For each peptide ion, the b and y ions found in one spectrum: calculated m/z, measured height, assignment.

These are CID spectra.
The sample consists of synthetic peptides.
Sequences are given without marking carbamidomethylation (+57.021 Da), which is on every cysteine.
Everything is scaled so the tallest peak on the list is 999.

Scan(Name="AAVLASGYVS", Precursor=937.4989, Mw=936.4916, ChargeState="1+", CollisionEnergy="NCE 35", peaks=[(426.271, 20, "b5"), (512.235, 10, "y5"), (513.303, 20, "b6"), (570.325, 50, "b7"), (583.272, 40, "y6"), (696.356, 30, "y7"), (733.388, 500, "b8"), (795.425, 10, "y8"), (832.456, 999, "b9")])

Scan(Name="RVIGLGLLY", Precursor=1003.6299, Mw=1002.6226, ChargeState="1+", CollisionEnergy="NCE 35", peaks=[(369.261, 46, "b3"), (408.249, 23, "y3"), (426.282, 128, "b4"), (465.271, 35, "y4"), (539.366, 105, "b5"), (578.355, 23, "y5"), (596.388, 163, "b6"), (709.472, 418, "b7"), (748.460, 58, "y7"), (822.556, 999, "b8"), (847.529, 35, "y8")])

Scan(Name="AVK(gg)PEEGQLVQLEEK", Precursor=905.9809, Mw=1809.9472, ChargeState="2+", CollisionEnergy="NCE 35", peaks=[(405.198, 10, "y3"), (413.251, 380, "b3"), (518.282, 30, "y4"), (639.346, 10, "b5"), (646.341, 70, "y5"), (699.859, 30, "y12^2"), (745.409, 40, "y6"), (768.389, 40, "b6"), (820.928, 609, "y13^2"), (825.410, 10, "b7"), (858.493, 30, "y7"), (870.462, 10, "y14^2"), (953.469, 20, "b8"), (1043.573, 90, "y9"), (1066.553, 30, "b9"), (1165.621, 70, "b10"), (1172.616, 30, "y10"), (1293.680, 30, "b11"), (1301.658, 20, "y11"), (1398.711, 999, "y12"), (1406.764, 30, "b12"), (1535.806, 20, "b13")])

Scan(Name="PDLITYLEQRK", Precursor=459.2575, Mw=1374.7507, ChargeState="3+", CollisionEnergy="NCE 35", peaks=[(213.087, 150, "b2"), (216.140, 20, "y3^2"), (280.661, 20, "y4^2"), (303.214, 20, "y2"), (326.171, 80, "b3"), (337.203, 60, "y5^2"), (418.735, 50, "y6^2"), (431.272, 110, "y3"), (439.255, 30, "b4"), (469.259, 190, "y7^2"), (525.801, 310, "y8^2"), (540.303, 40, "b5"), (560.315, 210, "y4"), (582.343, 839, "y9^2"), (615.330, 20, "b10^2"), (639.856, 999, "y10^2"), (673.399, 90, "y5"), (703.366, 80, "b6"), (836.462, 30, "y6"), (937.510, 30, "y7")])

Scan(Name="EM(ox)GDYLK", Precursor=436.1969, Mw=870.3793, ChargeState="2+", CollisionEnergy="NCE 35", peaks=[(147.113, 100, "y1"), (260.197, 70, "y2"), (277.085, 300, "b2"), (298.158, 20, "y5^2"), (371.676, 30, "y6^2"), (423.260, 60, "y3"), (538.287, 20, "y4"), (595.309, 999, "y5"), (612.197, 30, "b5"), (725.281, 130, "b6"), (742.344, 70, "y6")])

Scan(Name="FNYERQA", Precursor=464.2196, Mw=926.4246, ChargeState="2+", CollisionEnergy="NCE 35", peaks=[(218.114, 30, "y2"), (262.119, 539, "b2"), (333.664, 40, "y5^2"), (355.666, 10, "b5^2"), (374.215, 190, "y3"), (390.685, 30, "y6^2"), (419.696, 140, "b6^2"), (425.182, 130, "b3"), (503.257, 290, "y4"), (554.225, 40, "b4"), (666.321, 999, "y5"), (710.326, 40, "b5"), (780.363, 90, "y6")])

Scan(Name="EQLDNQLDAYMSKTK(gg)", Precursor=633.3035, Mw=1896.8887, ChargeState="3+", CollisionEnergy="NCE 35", peaks=[(258.108, 20, "b2"), (261.156, 80, "y1"), (289.169, 20, "y4^2"), (354.689, 80, "y5^2"), (362.203, 90, "y2"), (371.193, 10, "b3"), (436.221, 70, "y6^2"), (471.739, 50, "y7^2"), (486.219, 20, "b4"), (490.298, 120, "y3"), (529.253, 100, "y8^2"), (577.330, 420, "y4"), (585.795, 240, "y9^2"), (600.262, 30, "b5"), (649.824, 140, "y10^2"), (706.846, 569, "y11^2"), (708.371, 360, "y5"), (728.321, 40, "b6"), (764.359, 999, "y12^2"), (819.377, 60, "b14^2"), (820.901, 559, "y13^2"), (841.405, 30, "b7"), (871.434, 60, "y6"), (942.471, 20, "y7"), (956.432, 40, "b8"), (1027.469, 80, "b9"), (1057.498, 30, "y8"), (1190.532, 40, "b10")])

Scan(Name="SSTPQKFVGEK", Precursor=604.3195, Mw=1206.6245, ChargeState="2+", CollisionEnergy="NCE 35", peaks=[(276.119, 10, "b3"), (333.177, 110, "y3"), (354.208, 40, "y6^2"), (418.237, 10, "y7^2"), (432.245, 60, "y4"), (466.764, 999, "y8^2"), (501.230, 20, "b5"), (517.287, 400, "y9^2"), (560.803, 60, "y10^2"), (579.314, 120, "y5"), (707.409, 140, "y6"), (776.394, 30, "b7"), (835.467, 50, "y7"), (875.462, 90, "b8"), (932.484, 579, "b9"), (1033.568, 40, "y9"), (1061.526, 70, "b10")])

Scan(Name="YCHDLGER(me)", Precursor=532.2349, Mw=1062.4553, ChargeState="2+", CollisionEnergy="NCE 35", peaks=[(189.135, 50, "y1"), (288.597, 20, "b4^2"), (318.177, 20, "y2"), (324.101, 210, "b2"), (370.688, 999, "y6^2"), (375.199, 150, "y3"), (450.703, 290, "y7^2"), (461.160, 110, "b3"), (488.283, 290, "y4"), (576.187, 110, "b4"), (603.310, 400, "y5"), (689.271, 90, "b5"), (740.369, 999, "y6"), (746.293, 20, "b6"), (875.335, 60, "b7"), (900.399, 20, "y7")])

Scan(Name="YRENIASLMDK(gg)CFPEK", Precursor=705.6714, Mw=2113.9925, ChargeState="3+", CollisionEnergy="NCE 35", peaks=[(260.642, 20, "y4^2"), (276.155, 60, "y2"), (282.132, 10, "b4^2"), (320.172, 60, "b2"), (338.674, 30, "b5^2"), (340.657, 50, "y5^2"), (373.208, 999, "y3"), (374.193, 330, "b6^2"), (417.709, 100, "b7^2"), (449.214, 30, "b3"), (461.726, 490, "y6^2"), (474.251, 120, "b8^2"), (519.240, 280, "y7^2"), (520.277, 579, "y4"), (539.771, 60, "b9^2"), (563.257, 170, "b4"), (584.760, 470, "y8^2"), (597.285, 350, "b10^2"), (641.302, 410, "y9^2"), (676.341, 609, "b5"), (680.307, 719, "y5"), (684.818, 400, "y10^2"), (718.354, 90, "b11^2"), (720.336, 70, "y11^2"), (747.378, 639, "b6"), (776.879, 60, "y12^2"), (798.369, 230, "b12^2"), (834.410, 579, "b7"), (871.903, 769, "b13^2"), (898.421, 80, "y14^2"), (920.429, 150, "b14^2"), (922.445, 280, "y6"), (947.495, 859, "b8"), (976.472, 90, "y15^2"), (984.951, 440, "b15^2"), (1037.472, 739, "y7"), (1078.535, 380, "b9"), (1168.513, 340, "y8"), (1193.562, 250, "b10"), (1281.597, 50, "y9"), (1368.629, 60, "y10")])

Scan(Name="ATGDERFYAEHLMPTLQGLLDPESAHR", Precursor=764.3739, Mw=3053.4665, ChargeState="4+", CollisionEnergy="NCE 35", peaks=[(312.178, 30, "y2"), (348.675, 350, "y6^2"), (383.215, 30, "y3"), (406.188, 80, "y7^2"), (462.730, 50, "y8^2"), (470.247, 110, "y4"), (519.272, 10, "y9^2"), (547.783, 40, "y10^2"), (573.931, 20, "b15^3"), (599.290, 90, "y5"), (611.812, 20, "y11^2"), (630.284, 30, "b6"), (639.281, 170, "b11^2"), (654.312, 70, "b17^3"), (668.354, 20, "y12^2"), (673.319, 430, "b18^3"), (682.014, 50, "y18^3"), (695.823, 140, "b12^2"), (696.342, 889, "y6"), (705.693, 60, "y19^3"), (711.014, 50, "b19^3"), (718.878, 20, "y13^2"), (748.709, 70, "b20^3"), (787.051, 20, "b21^3"), (809.870, 20, "b14^2"), (811.369, 470, "y7"), (832.925, 170, "y15^2"), (860.393, 180, "b15^2"), (861.104, 90, "y22^3"), (862.416, 40, "b23^3"), (889.467, 20, "y16^2"), (891.427, 10, "b24^3"), (904.118, 30, "y23^3"), (915.106, 20, "b25^3"), (916.935, 250, "b16^2"), (924.453, 280, "y8"), (940.416, 20, "b8"), (942.461, 20, "y24^3"), (957.996, 30, "y17^2"), (960.792, 30, "b26^3"), (961.468, 60, "y25^3"), (980.965, 280, "b17^2"), (995.150, 30, "y26^3"), (1009.475, 999, "b18^2"), (1011.453, 60, "b9"), (1022.518, 10, "y18^2"), (1037.537, 20, "y9"), (1058.036, 30, "y19^2"), (1066.017, 519, "b19^2"), (1094.559, 90, "y10"), (1122.560, 140, "b20^2"), (1140.496, 40, "b10"), (1180.073, 549, "b21^2"), (1222.617, 10, "y11"), (1293.121, 10, "b23^2"), (1390.639, 10, "b12"), (1521.679, 20, "b13")])

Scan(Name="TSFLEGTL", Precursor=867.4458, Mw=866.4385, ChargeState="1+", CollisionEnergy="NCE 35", peaks=[(336.155, 58, "b3"), (419.214, 154, "y4"), (449.239, 135, "b4"), (532.298, 269, "y5"), (578.282, 634, "b5"), (635.304, 230, "b6"), (679.366, 288, "y6"), (736.351, 999, "b7")])